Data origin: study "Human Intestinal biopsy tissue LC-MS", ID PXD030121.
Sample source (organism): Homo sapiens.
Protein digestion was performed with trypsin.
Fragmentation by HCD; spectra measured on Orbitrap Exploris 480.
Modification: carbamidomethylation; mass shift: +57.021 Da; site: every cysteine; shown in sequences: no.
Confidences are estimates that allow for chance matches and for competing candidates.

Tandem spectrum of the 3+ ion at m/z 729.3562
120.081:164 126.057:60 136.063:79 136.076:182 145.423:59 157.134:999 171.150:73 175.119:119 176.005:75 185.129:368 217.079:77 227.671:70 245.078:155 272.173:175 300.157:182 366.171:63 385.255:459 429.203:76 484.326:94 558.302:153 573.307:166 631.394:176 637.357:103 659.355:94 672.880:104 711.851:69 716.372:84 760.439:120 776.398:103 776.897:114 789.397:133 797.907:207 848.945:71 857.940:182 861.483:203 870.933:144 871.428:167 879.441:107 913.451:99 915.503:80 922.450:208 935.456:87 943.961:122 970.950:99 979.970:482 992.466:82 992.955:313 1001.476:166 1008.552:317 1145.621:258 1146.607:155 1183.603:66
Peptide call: ALDEYYDK(+43.01)HFTEFVPLR
Estimated probability: 0.65
Measured neutral mass: 2185.047 Da
Peaks accounted for:
- 175.119: y1
- 385.255: y3
- 484.326: y4
- 631.394: y5
- 760.439: y6
- 861.483: y7
- 1008.552: y8
- 1145.621: y9
- 573.307: y9(2+)
- 716.372: y11(2+)
- 797.907: y12(2+)
- 879.441: y13(2+)
- 943.961: y14(2+)
- 1001.476: y15(2+)
- 185.129: b2
- 300.157: b3
- 429.203: b4
- 789.397: y12-NH3(2+)
- 870.933: y13-NH3(2+)
- 935.456: y14-NH3(2+)
- 992.466: y15-H2O(2+)
- 992.955: y15-NH3(2+)
- 157.134: a2
- 245.078: DE internal
- 120.081: imm F
- 136.076: imm Y
- 871.428: y13-NH3(2+) 13C